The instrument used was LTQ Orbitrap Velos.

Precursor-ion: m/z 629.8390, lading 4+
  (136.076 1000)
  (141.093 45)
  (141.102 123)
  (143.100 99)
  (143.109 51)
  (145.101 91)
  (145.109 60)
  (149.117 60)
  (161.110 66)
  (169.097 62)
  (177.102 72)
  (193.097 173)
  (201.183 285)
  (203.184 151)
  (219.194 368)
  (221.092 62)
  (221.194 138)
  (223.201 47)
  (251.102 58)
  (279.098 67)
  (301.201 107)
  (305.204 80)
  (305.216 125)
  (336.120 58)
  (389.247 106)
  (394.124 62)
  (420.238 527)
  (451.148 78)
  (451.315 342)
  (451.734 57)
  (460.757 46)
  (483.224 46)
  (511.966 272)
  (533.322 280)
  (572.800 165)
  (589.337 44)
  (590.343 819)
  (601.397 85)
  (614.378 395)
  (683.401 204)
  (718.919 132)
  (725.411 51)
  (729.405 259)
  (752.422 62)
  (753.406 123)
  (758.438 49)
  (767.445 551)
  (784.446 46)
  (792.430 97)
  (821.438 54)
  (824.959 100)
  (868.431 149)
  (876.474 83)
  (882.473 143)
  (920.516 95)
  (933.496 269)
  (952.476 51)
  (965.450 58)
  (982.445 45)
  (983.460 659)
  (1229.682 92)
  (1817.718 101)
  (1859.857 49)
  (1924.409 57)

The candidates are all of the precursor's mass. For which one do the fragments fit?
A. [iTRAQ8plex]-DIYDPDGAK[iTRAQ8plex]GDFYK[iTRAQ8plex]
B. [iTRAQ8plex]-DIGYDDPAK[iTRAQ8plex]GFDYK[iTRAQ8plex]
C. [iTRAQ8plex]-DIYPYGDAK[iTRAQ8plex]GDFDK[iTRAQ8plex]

The answer is B. The b and y ions that match come to 9 for A, 18 for B and 4 for C.

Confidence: very strong, 99%
Annotation:
136.076: Y immonium
590.343: b3
983.460: b6
767.445: y8++
420.238: b1
614.378: y2
451.315: y1
533.322: b2
511.966: y8+++
933.496: y5
729.405: y3
683.401: y6++
193.097: internal-GY-CO
868.431: b5
882.473: y10++
718.919: y7++
305.216: cleaved tag
753.406: b4
141.102: internal-PA-CO
824.959: y9++
792.430: b9++
920.516: internal-PAK[iTRAQ8plex]GFD
601.397: internal-PAK[iTRAQ8plex]
876.474: y4
451.148: internal-GYDD
279.098: internal-YD
221.092: internal-GY
394.124: internal-YDD
752.422: internal-K[iTRAQ8plex]GFD
169.097: internal-PA
965.450: b6-H2O
251.102: internal-YD-CO
336.120: internal-GYD
725.411: a4
758.438: y8-H2O++